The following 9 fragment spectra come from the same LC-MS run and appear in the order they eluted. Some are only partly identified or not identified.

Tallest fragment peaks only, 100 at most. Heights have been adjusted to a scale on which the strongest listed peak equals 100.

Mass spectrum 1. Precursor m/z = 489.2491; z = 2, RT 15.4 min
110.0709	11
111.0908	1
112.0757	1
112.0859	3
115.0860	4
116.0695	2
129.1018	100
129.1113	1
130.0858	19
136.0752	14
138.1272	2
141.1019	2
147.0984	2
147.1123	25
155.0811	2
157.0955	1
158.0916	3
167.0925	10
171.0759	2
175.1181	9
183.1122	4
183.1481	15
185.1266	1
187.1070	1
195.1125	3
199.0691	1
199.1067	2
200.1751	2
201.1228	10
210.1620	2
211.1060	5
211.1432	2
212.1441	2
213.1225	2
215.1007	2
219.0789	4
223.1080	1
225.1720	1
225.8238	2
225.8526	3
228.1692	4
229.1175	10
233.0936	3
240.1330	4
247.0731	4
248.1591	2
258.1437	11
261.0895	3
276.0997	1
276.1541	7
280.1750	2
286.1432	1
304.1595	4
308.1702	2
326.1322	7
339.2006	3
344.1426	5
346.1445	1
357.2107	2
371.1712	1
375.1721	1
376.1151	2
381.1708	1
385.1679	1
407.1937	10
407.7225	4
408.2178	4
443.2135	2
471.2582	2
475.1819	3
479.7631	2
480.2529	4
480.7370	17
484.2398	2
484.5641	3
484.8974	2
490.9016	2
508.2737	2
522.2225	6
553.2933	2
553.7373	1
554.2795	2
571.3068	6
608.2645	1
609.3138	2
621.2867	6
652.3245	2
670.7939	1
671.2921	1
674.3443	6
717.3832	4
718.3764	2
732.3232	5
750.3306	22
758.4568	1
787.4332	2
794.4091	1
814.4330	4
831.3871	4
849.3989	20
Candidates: {"KVEVDMEK": "confident"}
Modified residues: none
Theoretical neutral mass: 976.4899 Da
Explained intensity: 57%
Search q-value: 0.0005
Marked peaks: y1-H2O = 129.10, y1-NH3 = 130.09, y1 = 147.11, a2 = 200.18, b2-H2O = 210.16, b2-NH3 = 211.14, b2 = 228.17, y2-H2O = 258.14, y2 = 276.15, int. EVD-H2O = 326.13, b3-H2O = 339.20, int. EVD = 344.14, int. VDM = 346.14, b3 = 357.21, int. DME = 376.12, y3 = 407.19, int. VEVD = 443.21, int. EVDM = 475.18, precursor-NH3++ = 480.74, y4 = 522.22, b5-H2O = 553.29, b5-NH3 = 554.28, b5 = 571.31, y5 = 621.29, y6-H2O = 732.32, y6 = 750.33, b7 = 831.39, y7 = 849.40

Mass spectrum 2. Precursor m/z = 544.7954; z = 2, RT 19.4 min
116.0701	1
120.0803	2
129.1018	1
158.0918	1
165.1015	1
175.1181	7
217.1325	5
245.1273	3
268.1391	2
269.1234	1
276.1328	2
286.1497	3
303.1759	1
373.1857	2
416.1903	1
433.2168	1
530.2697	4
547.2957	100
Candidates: {"KWDQTLAAR": "unlikely", "ERLEEKQR at M+1": "unlikely"}
Marked peaks for the first candidate: y1-NH3 = 158.09, y1 = 175.12

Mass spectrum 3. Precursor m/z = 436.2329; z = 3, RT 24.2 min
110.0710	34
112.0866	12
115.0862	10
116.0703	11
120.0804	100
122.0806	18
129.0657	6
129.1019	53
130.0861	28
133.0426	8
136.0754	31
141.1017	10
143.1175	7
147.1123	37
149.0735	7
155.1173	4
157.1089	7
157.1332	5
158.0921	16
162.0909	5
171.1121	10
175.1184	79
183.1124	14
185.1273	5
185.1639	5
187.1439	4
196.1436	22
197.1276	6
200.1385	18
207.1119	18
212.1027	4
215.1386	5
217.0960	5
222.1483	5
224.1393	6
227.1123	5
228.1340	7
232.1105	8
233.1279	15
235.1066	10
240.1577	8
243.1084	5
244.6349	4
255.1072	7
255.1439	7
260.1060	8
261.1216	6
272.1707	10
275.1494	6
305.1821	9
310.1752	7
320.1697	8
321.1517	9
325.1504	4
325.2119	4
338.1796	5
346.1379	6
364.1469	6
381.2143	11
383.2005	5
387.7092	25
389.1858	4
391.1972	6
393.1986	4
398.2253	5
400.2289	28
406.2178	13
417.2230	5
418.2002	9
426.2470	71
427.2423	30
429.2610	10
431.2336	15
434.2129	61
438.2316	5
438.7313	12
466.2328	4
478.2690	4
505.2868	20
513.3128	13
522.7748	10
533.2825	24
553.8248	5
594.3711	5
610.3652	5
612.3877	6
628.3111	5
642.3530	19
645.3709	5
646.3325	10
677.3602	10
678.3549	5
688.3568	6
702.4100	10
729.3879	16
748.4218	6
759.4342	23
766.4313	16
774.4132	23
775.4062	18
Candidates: {"RYNVPNS(-h2o)AIYK": "probable"}
Modified residues: dehydration on S7
Theoretical neutral mass: 1305.6830 Da
Explained intensity: 26%
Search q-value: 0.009
Marked peaks: imm R-NH3 = 112.09, y1-H2O = 129.10, y1-NH3 = 130.09, imm Y = 136.08, y1 = 147.11, y2 = 310.18, b2 = 320.17, y7++ = 387.71, a3 = 406.22, b3 = 434.21, a4 = 505.29, b4 = 533.28, y6 = 677.36, y7 = 774.41

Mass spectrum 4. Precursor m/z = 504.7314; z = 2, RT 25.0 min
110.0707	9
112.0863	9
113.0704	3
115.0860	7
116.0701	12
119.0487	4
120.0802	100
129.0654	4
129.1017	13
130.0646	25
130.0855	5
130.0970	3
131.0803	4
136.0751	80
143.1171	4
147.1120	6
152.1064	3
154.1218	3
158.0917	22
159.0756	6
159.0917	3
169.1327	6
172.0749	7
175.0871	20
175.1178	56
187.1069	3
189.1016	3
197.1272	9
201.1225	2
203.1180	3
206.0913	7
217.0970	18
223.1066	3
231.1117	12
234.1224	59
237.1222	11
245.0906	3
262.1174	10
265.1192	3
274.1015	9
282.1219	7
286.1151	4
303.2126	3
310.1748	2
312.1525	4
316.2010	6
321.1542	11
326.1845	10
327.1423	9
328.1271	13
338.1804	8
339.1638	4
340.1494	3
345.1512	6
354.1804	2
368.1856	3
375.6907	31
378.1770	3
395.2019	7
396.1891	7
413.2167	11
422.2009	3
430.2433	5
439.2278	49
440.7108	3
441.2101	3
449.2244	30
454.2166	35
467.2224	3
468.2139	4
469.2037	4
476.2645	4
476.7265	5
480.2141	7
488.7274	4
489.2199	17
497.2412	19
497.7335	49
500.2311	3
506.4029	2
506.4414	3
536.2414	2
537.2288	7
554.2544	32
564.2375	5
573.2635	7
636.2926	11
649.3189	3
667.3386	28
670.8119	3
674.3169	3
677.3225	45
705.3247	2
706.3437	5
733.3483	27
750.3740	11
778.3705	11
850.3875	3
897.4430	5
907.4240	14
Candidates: {"TGDVC(cam)AVMR": "likely"}
Marked peaks: imm R-NH3 = 112.09, a2 = 131.08, y1-NH3 = 158.09, b2 = 159.08, y1 = 175.12, b3 = 274.10, y6++ = 368.19, y8++ = 454.22, y4 = 476.26, y5 = 636.29, y7 = 850.39, y8 = 907.42

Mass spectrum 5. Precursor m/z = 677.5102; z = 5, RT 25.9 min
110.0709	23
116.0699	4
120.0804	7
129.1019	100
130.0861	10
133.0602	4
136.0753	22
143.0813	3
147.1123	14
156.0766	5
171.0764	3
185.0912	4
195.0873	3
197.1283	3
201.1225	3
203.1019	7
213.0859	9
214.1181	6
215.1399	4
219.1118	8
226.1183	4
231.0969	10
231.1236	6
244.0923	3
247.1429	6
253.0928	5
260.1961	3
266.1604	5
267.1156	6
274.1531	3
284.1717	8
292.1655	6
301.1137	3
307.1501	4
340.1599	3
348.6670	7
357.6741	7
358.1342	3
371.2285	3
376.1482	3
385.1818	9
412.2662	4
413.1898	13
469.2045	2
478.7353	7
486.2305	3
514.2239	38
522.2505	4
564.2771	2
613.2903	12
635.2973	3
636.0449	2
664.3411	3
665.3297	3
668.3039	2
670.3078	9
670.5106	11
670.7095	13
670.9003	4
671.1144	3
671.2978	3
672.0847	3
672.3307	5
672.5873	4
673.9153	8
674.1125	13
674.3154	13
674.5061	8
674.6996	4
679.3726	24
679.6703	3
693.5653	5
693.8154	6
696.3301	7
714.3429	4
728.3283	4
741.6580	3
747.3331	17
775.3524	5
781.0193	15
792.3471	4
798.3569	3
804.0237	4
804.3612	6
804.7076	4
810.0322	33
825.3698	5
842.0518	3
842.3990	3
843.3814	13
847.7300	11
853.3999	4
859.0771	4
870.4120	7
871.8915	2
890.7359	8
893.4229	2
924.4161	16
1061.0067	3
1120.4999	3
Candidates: {"(cam)-VGGNEVTELSTGSSGHDSSLFEDKNDHDKHK": "likely"}
Marked peaks: imm H = 110.07, imm F = 120.08, a1 = 129.10, y1-NH3 = 130.09, y1 = 147.11, int. GH = 195.09, int. VT = 201.12, int. TE-CO = 203.10, int. TE-H2O = 213.09, b2 = 214.12, int. TE = 231.10, int. NE = 244.09, int. HD = 253.09, y2-H2O = 266.16, y2 = 284.17, int. GNE = 301.11, int. GGNE = 358.13, b4 = 385.18, y3 = 412.27, a5 = 486.23, b5 = 514.22, b6 = 613.29, y17+++ = 670.31, precursor-H2O^5 = 673.92, precursor-NH3^5 = 674.11, precursor-NH3^5 isotope = 674.32, b7-H2O = 696.33, b7 = 714.34, y19+++ = 728.33, y20+++ = 747.33, y21+++ = 781.02, y22+++ = 810.03, b8-H2O = 825.37, b8 = 843.38, y23+++ = 847.73, y24+++ = 890.74, y7 = 893.42, y25+++ = 924.42, y20++ = 1120.50

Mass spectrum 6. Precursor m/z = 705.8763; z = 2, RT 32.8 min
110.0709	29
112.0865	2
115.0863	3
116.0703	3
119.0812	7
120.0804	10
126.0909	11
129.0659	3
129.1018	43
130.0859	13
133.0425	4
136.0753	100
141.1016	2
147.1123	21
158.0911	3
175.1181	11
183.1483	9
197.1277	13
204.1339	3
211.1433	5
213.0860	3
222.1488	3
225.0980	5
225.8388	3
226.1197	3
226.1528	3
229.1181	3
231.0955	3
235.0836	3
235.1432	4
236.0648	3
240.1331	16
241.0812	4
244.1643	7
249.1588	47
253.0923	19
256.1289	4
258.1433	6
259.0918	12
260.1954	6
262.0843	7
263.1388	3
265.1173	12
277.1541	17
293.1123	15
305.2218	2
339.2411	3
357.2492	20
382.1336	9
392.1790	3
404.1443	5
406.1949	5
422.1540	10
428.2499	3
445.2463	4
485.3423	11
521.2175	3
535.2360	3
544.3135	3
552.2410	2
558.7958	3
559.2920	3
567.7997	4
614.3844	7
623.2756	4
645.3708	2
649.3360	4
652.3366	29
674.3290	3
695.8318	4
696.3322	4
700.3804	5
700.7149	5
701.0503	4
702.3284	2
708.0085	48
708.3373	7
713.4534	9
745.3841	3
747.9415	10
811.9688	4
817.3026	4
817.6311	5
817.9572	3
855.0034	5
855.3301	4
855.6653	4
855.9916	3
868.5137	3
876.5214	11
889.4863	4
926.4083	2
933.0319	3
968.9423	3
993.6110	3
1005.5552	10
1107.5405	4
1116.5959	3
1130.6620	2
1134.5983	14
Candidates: {"LYEEYVEKPLK": "confident"}
Modified residues: none
Theoretical neutral mass: 1409.7442 Da
Explained intensity: 44%
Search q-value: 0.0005
Marked peaks: y1-H2O = 129.10, y1-NH3 = 130.09, imm Y = 136.08, y1 = 147.11, a2 = 249.16, y2 = 260.20, b2 = 277.15, y3 = 357.25, int. EYV = 392.18, int. YEE-H2O = 404.14, b3 = 406.19, int. YEE = 422.15, y4 = 485.34, b4 = 535.24, y9-H2O++ = 558.80, y9-NH3++ = 559.29, y9++ = 567.80, y5 = 614.38, y10++ = 649.34, y6 = 713.45, y7 = 876.52, b7 = 926.41, y8 = 1005.56, y9-H2O = 1116.60, y9 = 1134.60

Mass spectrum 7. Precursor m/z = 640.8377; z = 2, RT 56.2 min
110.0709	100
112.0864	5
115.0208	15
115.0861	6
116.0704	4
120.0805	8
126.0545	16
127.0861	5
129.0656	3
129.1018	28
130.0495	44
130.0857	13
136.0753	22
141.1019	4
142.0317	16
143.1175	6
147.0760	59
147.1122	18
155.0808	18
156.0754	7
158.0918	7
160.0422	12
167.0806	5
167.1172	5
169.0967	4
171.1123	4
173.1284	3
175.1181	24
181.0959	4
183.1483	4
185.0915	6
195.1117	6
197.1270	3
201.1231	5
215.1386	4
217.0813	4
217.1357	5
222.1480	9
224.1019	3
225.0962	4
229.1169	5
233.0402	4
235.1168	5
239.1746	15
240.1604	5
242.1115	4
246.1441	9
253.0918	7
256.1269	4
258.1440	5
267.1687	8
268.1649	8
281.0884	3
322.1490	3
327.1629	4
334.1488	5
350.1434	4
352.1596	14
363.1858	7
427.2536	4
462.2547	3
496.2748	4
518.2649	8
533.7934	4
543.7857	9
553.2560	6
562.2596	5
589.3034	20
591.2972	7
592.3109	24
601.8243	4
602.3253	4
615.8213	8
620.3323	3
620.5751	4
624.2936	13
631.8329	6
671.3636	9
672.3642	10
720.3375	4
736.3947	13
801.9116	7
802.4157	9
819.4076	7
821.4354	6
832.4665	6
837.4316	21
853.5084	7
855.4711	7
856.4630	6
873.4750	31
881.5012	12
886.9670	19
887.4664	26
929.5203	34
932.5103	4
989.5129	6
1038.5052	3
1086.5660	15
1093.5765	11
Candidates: {"PPPGIVEIDSEK": "confident"}
Modified residues: none
Theoretical neutral mass: 1279.6660 Da
Explained intensity: 18%
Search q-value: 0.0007
Marked peaks: y1-H2O = 129.10, y1-NH3 = 130.09, y1 = 147.11, a2 = 167.12, b2 = 195.11, y2-H2O = 258.14, y6-NH3++ = 352.16, y3 = 363.19, y10++ = 543.79, y5 = 591.30, y11++ = 592.31, precursor-H2O++ = 631.83, b7-H2O = 672.36, y6 = 720.34, y7 = 819.41, y9 = 989.51, y10 = 1086.57

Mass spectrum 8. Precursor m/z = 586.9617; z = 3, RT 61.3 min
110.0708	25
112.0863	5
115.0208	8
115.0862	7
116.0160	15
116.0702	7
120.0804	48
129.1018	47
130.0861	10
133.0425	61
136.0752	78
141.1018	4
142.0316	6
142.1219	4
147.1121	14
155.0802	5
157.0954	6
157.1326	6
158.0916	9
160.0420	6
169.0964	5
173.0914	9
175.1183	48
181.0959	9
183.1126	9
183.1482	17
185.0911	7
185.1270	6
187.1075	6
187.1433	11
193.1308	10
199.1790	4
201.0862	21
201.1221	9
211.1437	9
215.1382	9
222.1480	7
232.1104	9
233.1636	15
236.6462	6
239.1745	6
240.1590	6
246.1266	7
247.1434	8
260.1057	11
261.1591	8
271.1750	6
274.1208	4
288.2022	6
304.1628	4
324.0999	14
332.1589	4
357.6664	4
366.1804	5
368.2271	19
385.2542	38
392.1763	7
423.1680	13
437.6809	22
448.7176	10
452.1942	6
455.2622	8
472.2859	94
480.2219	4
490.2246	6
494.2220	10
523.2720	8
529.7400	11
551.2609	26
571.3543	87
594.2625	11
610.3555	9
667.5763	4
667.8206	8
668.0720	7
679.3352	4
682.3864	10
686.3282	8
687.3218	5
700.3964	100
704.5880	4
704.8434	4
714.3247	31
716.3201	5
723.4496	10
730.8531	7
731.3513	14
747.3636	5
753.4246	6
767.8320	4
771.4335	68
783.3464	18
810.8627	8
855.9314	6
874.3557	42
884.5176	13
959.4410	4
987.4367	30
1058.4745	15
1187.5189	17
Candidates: {"KYC(cam)VYC(cam)LAEVSPLR at M+1": "confident"}
Modified residues: carbamidomethylation on C3 and carbamidomethylation on C6
Theoretical neutral mass: 1756.8640 Da
Explained intensity: 69%
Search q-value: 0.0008
Marked peaks: imm R-NH3 = 112.09, imm C(cam) = 133.04, imm Y = 136.08, int. SP-CO = 157.10, int. LA-CO = 157.13, y1-NH3 = 158.09, int. VS-H2O = 169.10, int. AE-CO = 173.09, y1 = 175.12, int. PL-CO = 183.15, int. SP = 185.09, int. LA = 185.13, int. VS = 187.11, y3++ = 193.13, int. AE = 201.09, int. PL = 211.14, int. C(cam)V-CO = 232.11, y4++ = 236.65, int. C(cam)L-CO = 246.13, int. C(cam)V = 260.11, y2-NH3 = 271.18, int. C(cam)L = 274.12, y2 = 288.20, int. YC(cam) = 324.10, b5++ = 357.67, y3-NH3 = 368.23, y3 = 385.25, int. YC(cam)V = 423.17, b6++ = 437.68, b3 = 452.19, y4-NH3 = 455.26, y4 = 472.29, b7++ = 494.22, b8++ = 529.74, b4 = 551.26, y5 = 571.35, b9++ = 594.26, y6-H2O = 682.39, a5 = 686.33, y6 = 700.40, b5 = 714.32, y7-H2O = 753.42, y7 = 771.43, b6 = 874.36, y8 = 884.52, a7 = 959.44, b7 = 987.44, b8 = 1058.47, b9 = 1187.52

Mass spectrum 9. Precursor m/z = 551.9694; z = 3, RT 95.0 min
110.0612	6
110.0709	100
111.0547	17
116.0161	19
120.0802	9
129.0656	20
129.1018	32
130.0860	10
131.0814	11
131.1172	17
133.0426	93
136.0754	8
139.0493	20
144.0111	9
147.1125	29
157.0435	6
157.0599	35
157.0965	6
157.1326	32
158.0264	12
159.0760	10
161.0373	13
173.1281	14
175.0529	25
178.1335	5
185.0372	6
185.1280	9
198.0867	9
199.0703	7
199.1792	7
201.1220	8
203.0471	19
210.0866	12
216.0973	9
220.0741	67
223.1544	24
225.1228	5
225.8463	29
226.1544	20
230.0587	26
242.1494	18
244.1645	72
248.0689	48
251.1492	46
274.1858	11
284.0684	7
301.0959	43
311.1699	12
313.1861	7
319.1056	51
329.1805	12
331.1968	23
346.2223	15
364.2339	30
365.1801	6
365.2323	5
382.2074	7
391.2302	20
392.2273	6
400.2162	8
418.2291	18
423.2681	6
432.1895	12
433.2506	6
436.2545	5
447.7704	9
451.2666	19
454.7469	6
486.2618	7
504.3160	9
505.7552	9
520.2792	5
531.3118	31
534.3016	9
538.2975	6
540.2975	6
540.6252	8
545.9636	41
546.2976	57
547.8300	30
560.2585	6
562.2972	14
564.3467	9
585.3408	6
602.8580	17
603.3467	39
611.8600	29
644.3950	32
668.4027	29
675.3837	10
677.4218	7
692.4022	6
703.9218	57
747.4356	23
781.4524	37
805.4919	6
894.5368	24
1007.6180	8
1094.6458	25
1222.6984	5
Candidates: {"C(cam)SALQSLLHLLSSPK": "confident"}
Modified residues: carbamidomethylation on C1
Theoretical neutral mass: 1652.8920 Da
Explained intensity: 75%
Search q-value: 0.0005
Marked peaks: imm H = 110.07, y1-H2O = 129.10, y1-NH3 = 130.09, int. SA-CO = 131.08, a1 = 133.04, y1 = 147.11, y3-H2O++ = 157.10, int. AL-CO = 157.13, int. SA = 159.08, int. SL-CO = 173.13, int. AL = 185.13, int. QS-H2O = 198.09, int. SL = 201.12, int. QS = 216.10, a2 = 220.07, int. LH-CO = 223.15, y2-H2O = 226.15, b2-H2O = 230.06, int. LQ = 242.15, y2 = 244.16, b2 = 248.07, int. LH = 251.15, b3-H2O = 301.10, int. LQS-H2O = 311.17, y3-H2O = 313.19, b3 = 319.11, int. LQS = 329.18, y3 = 331.20, int. LLH = 364.23, y7++ = 391.23, y4-H2O = 400.22, y4 = 418.23, b4 = 432.19, y8++ = 447.77, int. SLLH = 451.27, y9++ = 504.32, b9++ = 505.76, y5 = 531.31, precursor-H2O+++ = 545.96, precursor-NH3+++ = 546.30, y10++ = 547.83, b10++ = 562.30, y11-H2O++ = 602.86, y11-NH3++ = 603.35, y11++ = 611.86, y6 = 644.40, y12++ = 668.40, y13++ = 703.92, y14++ = 747.44, y7 = 781.45, y8 = 894.54, y9 = 1007.62, y10 = 1094.65

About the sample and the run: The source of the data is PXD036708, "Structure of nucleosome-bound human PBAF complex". Source organism: Homo sapiens. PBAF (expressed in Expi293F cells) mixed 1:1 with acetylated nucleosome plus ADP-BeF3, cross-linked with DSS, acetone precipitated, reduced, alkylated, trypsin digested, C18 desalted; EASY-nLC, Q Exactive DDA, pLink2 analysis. Sample conditions: strain: Expi293F; material: purified recombinant PBAF complex bound to acetylated nucleosome; treatment: DSS cross-linking with ADP-BeF3. Digest: trypsin. Measured on Q Exactive (HCD).